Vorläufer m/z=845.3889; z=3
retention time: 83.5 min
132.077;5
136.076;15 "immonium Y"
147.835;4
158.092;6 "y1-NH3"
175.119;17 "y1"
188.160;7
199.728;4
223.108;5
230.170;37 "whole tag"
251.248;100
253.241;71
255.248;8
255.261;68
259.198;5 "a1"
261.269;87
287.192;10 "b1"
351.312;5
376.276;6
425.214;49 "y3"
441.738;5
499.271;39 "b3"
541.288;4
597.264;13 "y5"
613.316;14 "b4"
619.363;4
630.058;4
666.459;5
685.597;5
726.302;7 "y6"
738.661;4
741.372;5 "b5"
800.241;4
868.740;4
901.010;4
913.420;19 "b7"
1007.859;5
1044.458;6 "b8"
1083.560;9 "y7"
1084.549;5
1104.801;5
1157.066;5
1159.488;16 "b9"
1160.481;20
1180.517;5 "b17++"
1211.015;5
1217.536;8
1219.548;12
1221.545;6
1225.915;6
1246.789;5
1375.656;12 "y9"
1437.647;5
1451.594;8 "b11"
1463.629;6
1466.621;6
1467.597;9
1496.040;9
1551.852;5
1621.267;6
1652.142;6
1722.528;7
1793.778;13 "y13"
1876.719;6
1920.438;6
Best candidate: (+229.16)-GPDNQGDMDYEK(+229.16)EGDSYR
Est. probability: 99%
Theoretical neutral mass: 2533.1433 Da; Precursor mass error: +0.6 ppm; Bonds covered: 12 of 17; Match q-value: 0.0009; Measured neutral mass: 2533.145 Da

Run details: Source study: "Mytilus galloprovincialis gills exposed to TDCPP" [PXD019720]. The sample was taken from Mytilus galloprovincialis. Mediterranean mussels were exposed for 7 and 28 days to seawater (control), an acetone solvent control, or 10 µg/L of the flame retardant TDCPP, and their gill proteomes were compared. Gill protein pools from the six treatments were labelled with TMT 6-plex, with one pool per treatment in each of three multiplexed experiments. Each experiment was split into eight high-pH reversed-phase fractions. Recorded for this sample: run type: fraction series; material: gills; mixed conditions: control, solvent control (acetone) and TDCPP 10 µg/L at 7 and 28 days; extract: high pH reversed-phase peptide fraction; fraction: fraction 1. For digestion, trypsin was used. The mass spectrometer used for acquisition was LTQ Orbitrap Elite.